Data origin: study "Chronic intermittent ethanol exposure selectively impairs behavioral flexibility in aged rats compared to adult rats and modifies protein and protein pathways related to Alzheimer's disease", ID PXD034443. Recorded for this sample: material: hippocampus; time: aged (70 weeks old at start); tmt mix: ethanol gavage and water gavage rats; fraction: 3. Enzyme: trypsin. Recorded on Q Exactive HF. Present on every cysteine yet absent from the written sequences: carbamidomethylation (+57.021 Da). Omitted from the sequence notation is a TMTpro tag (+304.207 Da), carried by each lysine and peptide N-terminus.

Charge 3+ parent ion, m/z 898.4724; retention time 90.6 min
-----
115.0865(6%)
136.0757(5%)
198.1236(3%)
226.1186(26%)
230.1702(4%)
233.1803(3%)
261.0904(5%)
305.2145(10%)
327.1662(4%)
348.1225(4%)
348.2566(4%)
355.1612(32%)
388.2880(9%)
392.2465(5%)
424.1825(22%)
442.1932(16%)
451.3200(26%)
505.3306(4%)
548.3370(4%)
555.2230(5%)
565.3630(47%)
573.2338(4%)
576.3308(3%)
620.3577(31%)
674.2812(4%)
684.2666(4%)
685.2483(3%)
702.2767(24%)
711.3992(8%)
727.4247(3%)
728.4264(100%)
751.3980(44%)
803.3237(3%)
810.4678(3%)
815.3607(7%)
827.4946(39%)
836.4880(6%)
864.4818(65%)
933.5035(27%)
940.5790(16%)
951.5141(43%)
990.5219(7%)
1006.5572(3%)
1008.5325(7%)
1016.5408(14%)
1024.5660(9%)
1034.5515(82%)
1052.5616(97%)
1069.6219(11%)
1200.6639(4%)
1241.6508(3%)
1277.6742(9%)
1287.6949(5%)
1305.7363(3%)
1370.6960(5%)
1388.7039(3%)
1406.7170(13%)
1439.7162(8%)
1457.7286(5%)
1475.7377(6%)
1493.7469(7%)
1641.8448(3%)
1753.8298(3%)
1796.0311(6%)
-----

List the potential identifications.
1. SLDMLSTPQESMELVYNK: 99%

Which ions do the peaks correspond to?
immonium Y (136.0757) | internal PQ-CO (198.1236) | internal PQ (226.1186) | internal ME (261.0904) | cleaved tag (305.2145) | internal TPQ (327.1662) | internal ESM (348.1225) | internal PQE (355.1612) | b1 (392.2465) | internal PQES (442.1932) | y1 (451.3200) | b2 (505.3306) | y2-NH3 (548.3370) | y2 (565.3630) | internal PQESM (573.2338) | b3 (620.3577) | internal PQESME (702.2767) | y3-NH3 (711.3992) | y3 (728.4264) | b4 (751.3980) | y4-NH3 (810.4678) | y4 (827.4946) | a5 (836.4880) | b5 (864.4818) | b6-H2O (933.5035) | y5 (940.5790) | b6 (951.5141) | a7 (1024.5660) | b7-H2O (1034.5515) | b7 (1052.5616) | y6 (1069.6219) | y7 (1200.6639) | b9 (1277.6742) | y8 (1287.6949) | b10-H2O (1388.7039) | b10 (1406.7170) | b11-H2O (1475.7377) | b11 (1493.7469) | y11 (1641.8448) | b13 (1753.8298)